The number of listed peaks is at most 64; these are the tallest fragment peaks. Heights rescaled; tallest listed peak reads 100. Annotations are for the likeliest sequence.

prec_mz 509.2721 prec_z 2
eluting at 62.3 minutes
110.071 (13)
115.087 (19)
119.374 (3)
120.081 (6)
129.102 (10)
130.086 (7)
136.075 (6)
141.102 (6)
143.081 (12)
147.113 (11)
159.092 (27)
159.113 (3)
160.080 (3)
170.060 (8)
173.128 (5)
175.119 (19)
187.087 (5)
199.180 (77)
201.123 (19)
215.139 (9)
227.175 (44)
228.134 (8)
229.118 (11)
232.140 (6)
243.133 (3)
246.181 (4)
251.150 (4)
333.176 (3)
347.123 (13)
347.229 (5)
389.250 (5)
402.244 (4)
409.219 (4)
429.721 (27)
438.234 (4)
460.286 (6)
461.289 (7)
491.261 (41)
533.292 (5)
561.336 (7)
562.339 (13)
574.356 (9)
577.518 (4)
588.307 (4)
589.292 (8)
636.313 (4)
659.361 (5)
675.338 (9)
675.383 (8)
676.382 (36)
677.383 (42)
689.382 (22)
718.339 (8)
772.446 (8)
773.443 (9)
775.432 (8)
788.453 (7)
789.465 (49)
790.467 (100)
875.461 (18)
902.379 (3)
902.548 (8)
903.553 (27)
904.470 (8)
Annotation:
  147.11 y1 +K
  246.18 y2 +V
  347.23 y3 +T
  574.36 y5 +NL
  689.38 y6 +D
  875.46 y7 +W
  438.23 y7²⁺
  143.08 b2 +AA
  129.10 y1-H2O
  130.09 y1-NH3
  429.72 y7-NH3²⁺
  115.09 a2
  159.09 imm. W
Top candidate: AAWDNLTVK
P(correct): 0.99
Molecular formula: C46H72N12O14
Matched intensity: 20%
Cleavages seen: 6 of 8
Protein match: Complex III subunit 7 (A0A0F7SV59)
Organism: Phaffia rhodozyma
Measured neutral mass: 1016.530 Da
Residues the ladder does not order: N5-L6
Probable co-eluting peptide: ILLNTATLR, 2+, precursor 507.82. Ions: y1 175.12, b2 227.18, y3 389.25, y4 460.29, y5 561.34, y6 675.38

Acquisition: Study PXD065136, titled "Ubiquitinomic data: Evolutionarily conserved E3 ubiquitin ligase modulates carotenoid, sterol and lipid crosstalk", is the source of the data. The sample under study is from Phaffia rhodozyma. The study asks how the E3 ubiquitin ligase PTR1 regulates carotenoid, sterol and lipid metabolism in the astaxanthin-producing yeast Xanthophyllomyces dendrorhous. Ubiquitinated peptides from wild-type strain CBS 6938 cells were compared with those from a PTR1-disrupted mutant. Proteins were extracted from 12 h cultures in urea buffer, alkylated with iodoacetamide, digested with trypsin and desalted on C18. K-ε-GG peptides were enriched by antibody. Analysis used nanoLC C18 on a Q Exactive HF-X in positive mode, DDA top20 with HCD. Experimental condition: strain: CBS 6938; material: cells; time: 12 h culture; extract: K-ε-GG ubiquitin remnant peptide enrichment. The digest was prepared with trypsin. Acquisition: HCD on Q Exactive HF-X.